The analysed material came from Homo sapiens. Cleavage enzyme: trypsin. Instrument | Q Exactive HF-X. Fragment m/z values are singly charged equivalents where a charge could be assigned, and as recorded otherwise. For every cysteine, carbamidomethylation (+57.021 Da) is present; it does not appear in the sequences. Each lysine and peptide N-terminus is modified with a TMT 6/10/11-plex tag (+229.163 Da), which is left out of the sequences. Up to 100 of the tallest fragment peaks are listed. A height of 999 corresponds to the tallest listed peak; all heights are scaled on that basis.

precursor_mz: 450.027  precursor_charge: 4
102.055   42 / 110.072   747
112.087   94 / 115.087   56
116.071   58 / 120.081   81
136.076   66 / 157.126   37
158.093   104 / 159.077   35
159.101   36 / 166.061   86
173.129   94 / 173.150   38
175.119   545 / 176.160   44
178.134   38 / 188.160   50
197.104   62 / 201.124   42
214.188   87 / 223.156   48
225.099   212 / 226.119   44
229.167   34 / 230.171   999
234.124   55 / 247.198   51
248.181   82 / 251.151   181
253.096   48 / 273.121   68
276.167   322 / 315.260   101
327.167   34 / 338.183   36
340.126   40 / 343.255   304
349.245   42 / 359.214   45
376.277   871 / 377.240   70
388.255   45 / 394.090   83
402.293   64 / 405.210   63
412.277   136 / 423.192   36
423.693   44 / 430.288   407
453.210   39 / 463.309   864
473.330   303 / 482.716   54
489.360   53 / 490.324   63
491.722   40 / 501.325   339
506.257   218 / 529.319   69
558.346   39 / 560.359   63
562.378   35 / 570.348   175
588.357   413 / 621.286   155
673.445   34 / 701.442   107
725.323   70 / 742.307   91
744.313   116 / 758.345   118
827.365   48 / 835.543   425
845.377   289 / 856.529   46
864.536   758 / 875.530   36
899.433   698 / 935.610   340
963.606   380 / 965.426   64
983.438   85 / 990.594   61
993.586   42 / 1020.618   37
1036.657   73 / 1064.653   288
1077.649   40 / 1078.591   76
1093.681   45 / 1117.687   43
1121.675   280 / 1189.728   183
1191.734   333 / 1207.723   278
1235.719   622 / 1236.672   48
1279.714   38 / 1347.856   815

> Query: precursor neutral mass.
1796.079 Da, which is the difference m/z − 1.00728 multiplied by 4.

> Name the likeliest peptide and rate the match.
YGGKVTGNVSK (high, 99%)

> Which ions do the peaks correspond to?
y1 (376.277) | y2 (463.309) | y3 (562.378) | b4 (864.536) | b5 (963.606) | b6 (1064.653) | b7 (1121.675) | b8 (1235.719) | y2-H2O++ (223.156) | a5 (935.610) | a6 (1036.657) | a7 (1093.681) | a8 (1207.723) | internal-TGN (273.121) | imm. Y (136.076) | intact tag (230.171)

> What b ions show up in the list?
b4, b5, b6, b7 and b8.